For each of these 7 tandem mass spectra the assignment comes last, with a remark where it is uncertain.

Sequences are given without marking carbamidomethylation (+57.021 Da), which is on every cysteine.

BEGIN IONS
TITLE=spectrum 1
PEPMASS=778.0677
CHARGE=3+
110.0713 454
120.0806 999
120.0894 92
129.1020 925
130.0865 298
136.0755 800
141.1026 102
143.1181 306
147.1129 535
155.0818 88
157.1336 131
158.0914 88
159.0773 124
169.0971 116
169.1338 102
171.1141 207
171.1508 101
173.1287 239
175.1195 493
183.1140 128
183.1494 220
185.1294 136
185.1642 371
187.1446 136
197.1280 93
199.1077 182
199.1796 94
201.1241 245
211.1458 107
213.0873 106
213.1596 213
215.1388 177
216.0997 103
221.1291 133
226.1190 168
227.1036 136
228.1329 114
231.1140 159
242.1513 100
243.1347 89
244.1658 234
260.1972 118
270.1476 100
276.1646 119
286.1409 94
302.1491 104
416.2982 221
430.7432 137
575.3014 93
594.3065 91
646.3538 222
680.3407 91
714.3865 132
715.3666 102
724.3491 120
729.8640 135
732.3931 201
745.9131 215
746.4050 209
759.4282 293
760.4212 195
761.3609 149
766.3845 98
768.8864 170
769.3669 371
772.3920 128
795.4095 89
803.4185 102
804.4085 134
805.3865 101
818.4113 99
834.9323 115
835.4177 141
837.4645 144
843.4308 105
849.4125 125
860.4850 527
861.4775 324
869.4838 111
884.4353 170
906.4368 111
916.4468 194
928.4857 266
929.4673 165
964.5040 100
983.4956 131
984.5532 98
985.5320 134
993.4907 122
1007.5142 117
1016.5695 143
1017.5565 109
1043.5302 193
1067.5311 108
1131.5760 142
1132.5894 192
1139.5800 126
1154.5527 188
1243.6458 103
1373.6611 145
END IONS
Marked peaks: 147.11 is y1 +K, 416.30 is y3 +IR, 646.35 is y5 +DD, 759.43 is y6 +L, 860.49 is y7 +T, 430.74 is y7^2, 1016.57 is y9 +GV, 804.41 is y14^2, 213.16 is b2 +VL, 837.46 is b8, 843.43 is b16^2, 129.10 is y1-18, 130.09 is y1-17, 795.41 is y14-18^2, 185.16 is a2, 228.13 is internal-GGL, 110.07 is immonium H, 120.08 is immonium F
Candidate peptides:
1. VLIM[Oxidation]HGGLFSEDGVTLDDIRK at M+1 (very likely, 85%)
Calculated mass: 2330.1940 Da; Matched intensity: 32%; Cleavages seen: 9 of 20; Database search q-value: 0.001; Order not shown by the fragments: V1-L2, I3-G7, F9-D12, G13-V14, I19-R20

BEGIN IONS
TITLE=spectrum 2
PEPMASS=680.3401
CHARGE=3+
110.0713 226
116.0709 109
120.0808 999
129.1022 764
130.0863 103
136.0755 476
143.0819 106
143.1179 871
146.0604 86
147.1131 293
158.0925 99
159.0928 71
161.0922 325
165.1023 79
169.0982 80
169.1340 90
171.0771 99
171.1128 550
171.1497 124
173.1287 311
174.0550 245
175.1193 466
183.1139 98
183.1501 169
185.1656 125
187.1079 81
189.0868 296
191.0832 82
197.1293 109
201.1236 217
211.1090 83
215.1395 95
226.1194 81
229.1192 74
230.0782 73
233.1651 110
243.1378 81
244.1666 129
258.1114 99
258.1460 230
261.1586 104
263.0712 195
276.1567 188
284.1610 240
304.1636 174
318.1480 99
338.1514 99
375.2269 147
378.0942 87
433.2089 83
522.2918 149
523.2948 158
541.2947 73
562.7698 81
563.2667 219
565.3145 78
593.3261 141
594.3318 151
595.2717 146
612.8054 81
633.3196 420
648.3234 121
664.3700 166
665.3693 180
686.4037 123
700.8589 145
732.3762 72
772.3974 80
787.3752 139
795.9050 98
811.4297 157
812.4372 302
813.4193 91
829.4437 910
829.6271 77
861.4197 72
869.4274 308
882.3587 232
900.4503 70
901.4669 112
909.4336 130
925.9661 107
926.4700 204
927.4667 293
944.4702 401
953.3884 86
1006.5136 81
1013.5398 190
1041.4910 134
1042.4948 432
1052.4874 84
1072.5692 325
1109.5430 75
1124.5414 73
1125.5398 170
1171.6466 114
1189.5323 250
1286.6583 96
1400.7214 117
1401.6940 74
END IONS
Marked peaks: 175.12 is y1 +R, 304.16 is y2 +E, 433.21 is y3 +E, 633.32 is y5 +SI, 732.38 is y6 +V, 829.44 is y7 +P, 944.47 is y8 +D, 1072.57 is y9 +K, 1171.65 is y10 +V, 1286.66 is y11 +D, 1400.72 is y12 +N, 700.86 is y12^2, 795.91 is y13^2 +W[Trp->Kynurenin], 869.43 is y14^2 +F, 925.97 is y15^2 +I, 189.09 is b2 +TS, 158.09 is y1-17, 811.43 is y7-18, 926.47 is y8-18, 787.38 is y13-17^2, 171.08 is b2-18, 284.16 is b3-18, 161.09 is a2, 120.08 is immonium F, 159.09 is immonium W
Candidate peptides:
1. TSIFW[Trp->Kynurenin]NDVKDPVSIEER (very likely, 90%)
Calculated mass: 2038.0007 Da; Precursor error: -1.1 ppm; Matched intensity: 34%; Cleavages seen: 14 of 16; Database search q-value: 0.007; Order not shown by the fragments: T1-S2, S13-I14

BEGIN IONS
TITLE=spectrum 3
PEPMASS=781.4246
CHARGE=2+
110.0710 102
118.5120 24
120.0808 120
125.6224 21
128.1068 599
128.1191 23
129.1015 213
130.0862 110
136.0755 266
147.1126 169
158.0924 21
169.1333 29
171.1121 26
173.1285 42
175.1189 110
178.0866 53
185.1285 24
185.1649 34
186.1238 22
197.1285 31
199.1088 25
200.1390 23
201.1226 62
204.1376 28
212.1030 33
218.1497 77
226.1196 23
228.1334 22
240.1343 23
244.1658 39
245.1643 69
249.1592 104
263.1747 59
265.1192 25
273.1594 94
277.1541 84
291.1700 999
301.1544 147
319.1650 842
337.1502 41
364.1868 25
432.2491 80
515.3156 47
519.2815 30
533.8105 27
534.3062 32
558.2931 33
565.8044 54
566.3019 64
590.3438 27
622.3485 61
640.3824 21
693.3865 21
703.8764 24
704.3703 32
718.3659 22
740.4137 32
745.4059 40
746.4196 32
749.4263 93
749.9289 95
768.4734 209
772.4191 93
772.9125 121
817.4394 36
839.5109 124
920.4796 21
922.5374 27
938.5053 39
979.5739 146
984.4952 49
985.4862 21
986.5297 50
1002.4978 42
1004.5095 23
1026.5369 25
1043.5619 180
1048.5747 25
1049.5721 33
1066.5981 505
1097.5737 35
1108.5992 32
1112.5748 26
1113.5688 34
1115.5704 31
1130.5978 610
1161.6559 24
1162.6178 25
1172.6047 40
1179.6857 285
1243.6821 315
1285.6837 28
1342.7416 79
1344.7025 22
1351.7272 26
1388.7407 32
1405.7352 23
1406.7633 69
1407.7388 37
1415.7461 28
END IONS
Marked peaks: 147.11 is y1 +K, 218.15 is y2 +A, 515.32 is y5 +PSL, 768.47 is y7 +PR, 839.51 is y8 +A, 1043.56 is y10 +GM[Oxidation], 1130.60 is y11 +S, 565.80 is y11^2, 1243.68 is y12 +I, 622.35 is y12^2, 703.88 is y13^2 +Y, 319.17 is b2 +[Acetyl]-IY, 432.25 is b3 +I, 519.28 is b4 +S, 1344.70 is b12, 1415.75 is b13 +A, 129.10 is y1-18, 130.09 is y1-17, 200.14 is y2-18, 201.12 is y2-17, 979.57 is y10-64, 1026.54 is y10-17, 1066.60 is y11-64, 1113.57 is y11-17, 1179.69 is y12-64, 590.34 is y12-64^2, 1342.74 is y13-64, 1388.74 is y13-18, 301.15 is b2-18, 558.29 is b5-18, 128.11 is a1, 291.17 is a2, 749.43 is precursor-64^2, 772.42 is precursor-18^2, 772.91 is precursor-17^2, 185.13 is internal-LA, 249.16 is internal-YI-28, 277.15 is internal-YI, 364.19 is internal-YIS, 136.08 is immonium Y, 566.30 is y11^2 iso1, 749.93 is precursor-64^2 iso1
Candidate peptides:
1. [Acetyl]-IYISGM[Oxidation]APRPSLAK (very likely, 85%)
Calculated mass: 1560.8334 Da; Precursor error: +0.8 ppm; Matched intensity: 77%; Cleavages seen: 9 of 13; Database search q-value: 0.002; Order not shown by the fragments: G5-M6, P8-R9, P10-L12

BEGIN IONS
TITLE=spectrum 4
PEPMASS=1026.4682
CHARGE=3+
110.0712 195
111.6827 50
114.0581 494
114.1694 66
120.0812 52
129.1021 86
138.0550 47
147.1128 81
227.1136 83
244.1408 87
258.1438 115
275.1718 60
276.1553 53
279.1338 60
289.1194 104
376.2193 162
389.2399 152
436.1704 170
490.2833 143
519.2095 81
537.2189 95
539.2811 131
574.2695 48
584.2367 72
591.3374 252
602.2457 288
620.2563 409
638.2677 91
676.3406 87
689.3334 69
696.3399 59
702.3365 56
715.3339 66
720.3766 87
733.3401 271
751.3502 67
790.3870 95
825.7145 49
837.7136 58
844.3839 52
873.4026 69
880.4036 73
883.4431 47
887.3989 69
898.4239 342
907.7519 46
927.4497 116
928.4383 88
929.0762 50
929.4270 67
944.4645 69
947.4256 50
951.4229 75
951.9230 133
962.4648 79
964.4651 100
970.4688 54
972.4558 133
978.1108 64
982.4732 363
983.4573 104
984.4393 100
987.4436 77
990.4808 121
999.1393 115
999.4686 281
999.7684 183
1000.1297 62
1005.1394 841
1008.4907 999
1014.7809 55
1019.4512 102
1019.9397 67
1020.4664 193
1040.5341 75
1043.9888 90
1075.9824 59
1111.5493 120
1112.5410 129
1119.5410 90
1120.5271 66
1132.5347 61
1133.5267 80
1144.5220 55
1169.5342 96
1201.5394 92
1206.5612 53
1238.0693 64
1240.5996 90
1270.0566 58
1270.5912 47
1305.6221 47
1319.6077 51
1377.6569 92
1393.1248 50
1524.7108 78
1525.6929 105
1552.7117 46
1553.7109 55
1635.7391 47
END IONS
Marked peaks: 147.11 is y1 +K, 275.17 is y2 +Q, 376.22 is y3 +T, 539.28 is y4 +Y, 676.34 is y5 +H, 790.39 is y6 +N, 927.45 is y7 +H, 1040.53 is y8 +L, 1111.55 is y9 +A, 1240.60 is y10 +E, 1377.66 is y11 +H, 689.33 is y11^2, 1524.71 is y12 +M[Oxidation], 244.14 is b2 +SR, 574.27 is b4 +W[Oxidation]Q, 1120.53 is b9, 1553.71 is b13, 1075.98 is b18^2, 1144.52 is b19^2 +H, 1201.54 is b20^2 +N, 1270.06 is b21^2 +H, 129.10 is y1-18, 258.14 is y2-17, 227.11 is b2-17, 1393.12 is b23-18^2, 1525.69 is a13, 1020.47 is precursor-18^3, 110.07 is immonium H, 120.08 is immonium F
Candidate peptides:
1. SRW[Oxidation]QEGNVFSCSVM[Oxidation]HEALHNHYTQK (toss-up, 40%)

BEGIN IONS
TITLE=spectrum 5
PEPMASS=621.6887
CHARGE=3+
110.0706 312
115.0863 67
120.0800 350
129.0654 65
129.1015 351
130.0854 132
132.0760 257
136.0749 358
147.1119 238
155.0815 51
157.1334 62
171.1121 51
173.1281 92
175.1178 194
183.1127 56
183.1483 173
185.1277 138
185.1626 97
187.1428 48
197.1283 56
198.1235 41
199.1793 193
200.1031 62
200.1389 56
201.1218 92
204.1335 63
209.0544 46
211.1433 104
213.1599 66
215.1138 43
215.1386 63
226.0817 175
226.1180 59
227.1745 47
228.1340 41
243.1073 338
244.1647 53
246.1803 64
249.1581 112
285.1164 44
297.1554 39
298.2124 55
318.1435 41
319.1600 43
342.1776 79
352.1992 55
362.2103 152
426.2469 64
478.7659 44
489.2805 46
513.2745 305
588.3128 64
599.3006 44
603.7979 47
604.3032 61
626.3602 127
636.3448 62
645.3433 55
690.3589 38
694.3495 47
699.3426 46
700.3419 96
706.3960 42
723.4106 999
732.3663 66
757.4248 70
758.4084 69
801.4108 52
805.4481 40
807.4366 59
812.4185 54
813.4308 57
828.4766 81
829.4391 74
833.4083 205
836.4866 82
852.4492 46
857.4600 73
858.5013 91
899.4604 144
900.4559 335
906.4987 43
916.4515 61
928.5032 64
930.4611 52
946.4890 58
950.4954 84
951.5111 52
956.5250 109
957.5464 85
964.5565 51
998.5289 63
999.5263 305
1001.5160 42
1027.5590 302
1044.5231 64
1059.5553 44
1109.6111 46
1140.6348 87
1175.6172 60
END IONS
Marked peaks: 175.12 is y1 +R, 426.25 is y4 +GPP, 513.27 is y5 +S, 626.36 is y6 +L, 723.41 is y7 +P, 362.21 is y7^2, 836.49 is y8 +L, 964.56 is y10 +GA, 757.42 is b8, 828.48 is b9 +A, 956.53 is b11 +AG, 478.77 is b11^2, 1027.56 is b12 +A, 1140.63 is b13 +L, 352.20 is y3-17, 706.40 is y7-17, 200.10 is internal-AAG, 110.07 is immonium H
Candidate peptides:
1. VVHPGPGLAAGALPLSGPPR (near certain, 99%)
Calculated mass: 1862.0527 Da; Precursor error: -4.5 ppm; Matched intensity: 29%; Cleavages seen: 10 of 19; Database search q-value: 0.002; Order not shown by the fragments: V1-L8, G17-P19

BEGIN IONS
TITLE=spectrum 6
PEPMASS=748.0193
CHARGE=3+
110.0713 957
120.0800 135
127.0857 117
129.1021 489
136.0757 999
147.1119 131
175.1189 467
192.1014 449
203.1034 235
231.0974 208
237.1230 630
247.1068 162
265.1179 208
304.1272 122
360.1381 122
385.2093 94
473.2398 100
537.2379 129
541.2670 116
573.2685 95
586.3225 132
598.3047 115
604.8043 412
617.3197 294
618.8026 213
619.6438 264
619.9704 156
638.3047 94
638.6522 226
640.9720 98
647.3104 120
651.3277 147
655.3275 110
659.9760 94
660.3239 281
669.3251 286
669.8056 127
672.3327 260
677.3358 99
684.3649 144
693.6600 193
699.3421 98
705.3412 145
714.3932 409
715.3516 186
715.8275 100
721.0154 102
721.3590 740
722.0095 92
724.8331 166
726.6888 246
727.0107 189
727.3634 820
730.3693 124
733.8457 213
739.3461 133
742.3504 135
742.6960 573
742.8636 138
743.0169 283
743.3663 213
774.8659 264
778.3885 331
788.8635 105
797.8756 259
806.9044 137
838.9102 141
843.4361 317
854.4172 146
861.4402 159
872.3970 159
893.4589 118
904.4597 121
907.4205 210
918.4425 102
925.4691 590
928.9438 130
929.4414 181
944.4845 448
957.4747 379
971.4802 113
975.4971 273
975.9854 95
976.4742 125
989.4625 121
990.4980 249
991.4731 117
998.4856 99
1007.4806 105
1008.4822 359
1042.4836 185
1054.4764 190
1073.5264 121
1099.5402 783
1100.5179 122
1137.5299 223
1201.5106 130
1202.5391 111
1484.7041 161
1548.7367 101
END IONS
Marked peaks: 175.12 is y1 +R, 1201.51 is y9, 669.81 is y10^2 +H, 1548.74 is y12 +PI, 774.87 is y12^2, 838.91 is y13^2 +K, 640.97 is y15^3 +PM[Oxidation], 989.46 is y16^2 +G, 693.66 is y17^3 +T, 265.12 is b2 +YT, 904.46 is b8, 724.83 is b12^2, 957.47 is y16-64^2, 247.11 is b2-18, 304.13 is b3-18, 715.83 is b12-18^2, 237.12 is a2, 726.69 is precursor-64^3, 742.35 is precursor-17^3, 110.07 is immonium H, 120.08 is immonium F, 136.08 is immonium Y
Candidate peptides:
1. YTGPM[Oxidation]KPIHMEFTNM[Dioxidation]LQR (long shot, 25%)
2. YTGPM[Oxidation]KPIHM[Dioxidation]EFTNMLQR (long shot, 10%)
The doubt is over which residue is modified.

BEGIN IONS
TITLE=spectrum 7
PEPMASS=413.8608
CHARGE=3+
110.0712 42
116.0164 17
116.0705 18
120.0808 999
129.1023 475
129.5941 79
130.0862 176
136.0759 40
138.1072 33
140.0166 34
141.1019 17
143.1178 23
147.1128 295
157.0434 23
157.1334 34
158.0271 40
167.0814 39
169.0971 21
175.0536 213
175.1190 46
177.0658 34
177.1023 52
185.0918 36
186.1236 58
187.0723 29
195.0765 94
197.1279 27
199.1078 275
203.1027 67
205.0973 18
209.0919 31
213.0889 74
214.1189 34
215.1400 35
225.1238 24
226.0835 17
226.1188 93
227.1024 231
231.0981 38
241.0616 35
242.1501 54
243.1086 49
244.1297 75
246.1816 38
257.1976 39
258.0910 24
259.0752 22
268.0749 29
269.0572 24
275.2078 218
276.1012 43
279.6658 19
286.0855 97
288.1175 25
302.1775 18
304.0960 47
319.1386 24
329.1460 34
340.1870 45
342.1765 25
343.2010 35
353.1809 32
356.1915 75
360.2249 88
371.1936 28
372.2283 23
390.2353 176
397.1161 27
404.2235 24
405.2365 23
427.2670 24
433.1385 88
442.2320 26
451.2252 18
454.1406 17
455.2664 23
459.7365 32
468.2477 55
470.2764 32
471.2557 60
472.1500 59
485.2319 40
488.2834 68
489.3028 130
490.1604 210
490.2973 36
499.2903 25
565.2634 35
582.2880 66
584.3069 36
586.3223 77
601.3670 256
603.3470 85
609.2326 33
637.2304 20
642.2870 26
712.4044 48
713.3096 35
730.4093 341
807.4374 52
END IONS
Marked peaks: 147.11 is y1 +K, 275.21 is y2 +K, 138.11 is y2^2, 390.24 is y3 +D, 489.30 is y4 +V, 603.35 is y5 +N, 302.18 is y5^2, 807.44 is y7 +GF, 404.22 is y7^2, 304.10 is b2 +[Acetyl]-CT, 433.14 is b3 +E, 490.16 is b4 +G, 637.23 is b5 +F, 129.10 is y1-18, 130.09 is y1-17, 257.20 is y2-18, 129.59 is y2-17^2, 372.23 is y3-18, 586.32 is y5-17, 459.74 is y8-18^2, 286.09 is b2-18, 472.15 is b4-18, 175.05 is a1, 276.10 is a2, 609.23 is a5, 177.10 is internal-GF-28, 186.12 is internal-NV-28, 187.07 is internal-EG, 203.10 is internal-TE-28, 205.10 is internal-GF, 213.09 is internal-TE-18, 214.12 is internal-NV, 231.10 is internal-TE, 244.13 is internal-DK, 288.12 is internal-TEG, 319.14 is internal-GFN, 329.15 is internal-NVD, 120.08 is immonium F
Candidate peptides:
1. [Acetyl]-CTEGFNVDKK (very likely, 90%)
Calculated mass: 1238.5601 Da; Precursor error: +0.3 ppm; Matched intensity: 57%; Cleavages seen: 8 of 9; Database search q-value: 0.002; Order not shown by the fragments: C1-T2

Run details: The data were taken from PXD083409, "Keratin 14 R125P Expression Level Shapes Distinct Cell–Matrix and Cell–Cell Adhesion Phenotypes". Species sampled: Homo sapiens. Cells grown 72 h, crosslinked with DTBP, lysed in RIPA, cell bodies washed off, adhesion complexes scraped, acetone-precipitated, in-gel trypsin digested; nanoLC-MS/MS (UltiMate 3000, Q Exactive HF, 60 min gradient), Mascot/Scaffold spectral counting. Recorded for this sample: material: integrin adhesion complexes from keratinocytes; time: 72 h culture; extract: DTBP-crosslinked integrin adhesion complex isolation, in-gel trypsin digestion. The protease here was trypsin. Instrument | Q Exactive HF.